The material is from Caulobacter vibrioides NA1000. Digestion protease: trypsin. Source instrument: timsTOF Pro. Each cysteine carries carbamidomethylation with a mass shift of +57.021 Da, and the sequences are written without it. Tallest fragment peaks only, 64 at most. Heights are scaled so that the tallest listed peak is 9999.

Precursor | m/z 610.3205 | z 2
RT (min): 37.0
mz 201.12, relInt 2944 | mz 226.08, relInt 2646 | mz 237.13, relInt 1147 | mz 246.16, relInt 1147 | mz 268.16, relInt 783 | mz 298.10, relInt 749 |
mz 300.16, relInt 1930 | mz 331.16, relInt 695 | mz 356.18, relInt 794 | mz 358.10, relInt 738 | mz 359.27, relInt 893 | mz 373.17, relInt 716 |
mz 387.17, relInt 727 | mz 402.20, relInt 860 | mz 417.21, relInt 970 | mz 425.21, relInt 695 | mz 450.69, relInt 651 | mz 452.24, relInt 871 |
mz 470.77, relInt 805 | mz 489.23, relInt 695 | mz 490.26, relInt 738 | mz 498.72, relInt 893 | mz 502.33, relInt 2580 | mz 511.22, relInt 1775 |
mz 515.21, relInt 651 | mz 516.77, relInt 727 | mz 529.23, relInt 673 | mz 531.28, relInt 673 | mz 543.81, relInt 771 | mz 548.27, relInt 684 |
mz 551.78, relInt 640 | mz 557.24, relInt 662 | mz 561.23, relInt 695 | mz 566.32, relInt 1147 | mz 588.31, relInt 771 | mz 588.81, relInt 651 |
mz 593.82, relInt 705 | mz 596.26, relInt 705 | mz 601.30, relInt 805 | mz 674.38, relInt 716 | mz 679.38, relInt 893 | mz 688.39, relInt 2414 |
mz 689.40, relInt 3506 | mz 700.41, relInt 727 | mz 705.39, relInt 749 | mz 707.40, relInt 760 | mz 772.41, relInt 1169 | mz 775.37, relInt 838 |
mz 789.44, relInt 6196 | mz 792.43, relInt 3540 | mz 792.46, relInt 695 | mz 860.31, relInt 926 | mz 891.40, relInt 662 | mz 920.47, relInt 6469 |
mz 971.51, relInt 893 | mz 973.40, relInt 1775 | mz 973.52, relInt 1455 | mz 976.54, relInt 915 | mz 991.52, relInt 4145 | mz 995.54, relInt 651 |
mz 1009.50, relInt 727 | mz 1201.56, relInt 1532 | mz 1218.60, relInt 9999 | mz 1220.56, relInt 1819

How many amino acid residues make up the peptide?
It contains 11 residues.

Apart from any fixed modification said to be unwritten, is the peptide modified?
No, there is none to report.

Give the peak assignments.
920.47 → y8
789.44 → y7
991.52 → y9
201.12 → a2
502.33 → y4
688.39 → y6
300.16 → b3
973.52 → y9-H2O
772.41 → y7-NH3
417.21 → IAMT internal
452.24 → y8-NH3^2+
543.81 → y10-H2O^2+

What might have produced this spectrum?
DIAMTGEITLR - confident, 99%

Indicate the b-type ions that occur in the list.
b3.

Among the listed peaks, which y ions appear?
y4, y6, y7, y8 and y9.

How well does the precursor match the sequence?
theoretical_mz=610.3212; error=-1.1 ppm.

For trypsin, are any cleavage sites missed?
There are none.